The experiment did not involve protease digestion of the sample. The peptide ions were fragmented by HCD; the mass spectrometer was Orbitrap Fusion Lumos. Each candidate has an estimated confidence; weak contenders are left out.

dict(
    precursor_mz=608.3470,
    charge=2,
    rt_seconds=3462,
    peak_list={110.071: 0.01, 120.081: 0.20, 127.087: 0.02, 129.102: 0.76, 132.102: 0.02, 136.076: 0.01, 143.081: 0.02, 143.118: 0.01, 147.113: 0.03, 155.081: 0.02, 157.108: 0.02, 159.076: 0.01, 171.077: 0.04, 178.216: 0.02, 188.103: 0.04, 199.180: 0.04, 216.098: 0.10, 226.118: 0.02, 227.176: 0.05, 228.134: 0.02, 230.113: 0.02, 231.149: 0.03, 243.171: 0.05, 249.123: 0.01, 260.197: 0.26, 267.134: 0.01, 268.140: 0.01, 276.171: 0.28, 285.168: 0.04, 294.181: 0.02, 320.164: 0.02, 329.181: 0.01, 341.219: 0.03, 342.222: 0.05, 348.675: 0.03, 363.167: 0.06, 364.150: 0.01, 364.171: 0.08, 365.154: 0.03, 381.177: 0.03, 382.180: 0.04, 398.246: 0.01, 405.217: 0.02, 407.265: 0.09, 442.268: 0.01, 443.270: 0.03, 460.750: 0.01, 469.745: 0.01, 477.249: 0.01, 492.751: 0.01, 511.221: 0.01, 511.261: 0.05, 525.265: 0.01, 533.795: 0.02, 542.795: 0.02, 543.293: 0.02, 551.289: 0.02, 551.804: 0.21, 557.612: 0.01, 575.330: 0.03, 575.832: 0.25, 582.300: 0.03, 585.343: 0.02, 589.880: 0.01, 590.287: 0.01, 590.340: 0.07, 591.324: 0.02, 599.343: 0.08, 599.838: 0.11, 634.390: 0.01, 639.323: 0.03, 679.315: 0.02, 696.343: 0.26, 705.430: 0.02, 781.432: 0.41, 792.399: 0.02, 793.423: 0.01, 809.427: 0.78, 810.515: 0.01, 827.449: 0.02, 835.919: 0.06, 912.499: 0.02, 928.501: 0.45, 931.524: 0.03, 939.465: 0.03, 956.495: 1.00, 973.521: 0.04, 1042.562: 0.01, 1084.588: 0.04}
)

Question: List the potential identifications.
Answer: RQPEAGGIFKI
Assignment confidence: 99%

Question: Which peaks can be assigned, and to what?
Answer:
  132.102 y1
  260.197 y2
  407.265 y3
  634.390 y6
  705.430 y7
  931.524 y9
  285.168 b2
  511.261 b4
  582.300 b5
  639.323 b6
  320.164 b6(2+)
  696.343 b7
  348.675 b7(2+)
  809.427 b8
  405.217 b8(2+)
  956.495 b9
  1084.588 b10
  542.795 b10(2+)
  243.171 y2-17
  1042.562 y10-17
  268.140 b2-17
  679.315 b7-17
  792.399 b8-17
  939.465 b9-17
  469.745 b9-18(2+)
  533.795 b10-18(2+)
  781.432 a8
  928.501 a9
  599.343 precursor-18(2+)
  599.838 precursor-17(2+)
  226.118 int QP
  228.134 int GGI
  276.171 int FK
  525.265 int PEAGGI
  120.081 immonium F
  543.293 b10(2+) isotope

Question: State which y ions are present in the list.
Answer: y1, y2, y3, y6, y7 and y9.

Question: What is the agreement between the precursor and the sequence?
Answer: That is an error of +1.9 ppm, since the calculated m/z is 608.3459.

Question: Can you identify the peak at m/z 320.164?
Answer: m/z: 320.164 | Ion: b6(2+) | Description: the first 6 residues (RQPEAG), charge 2+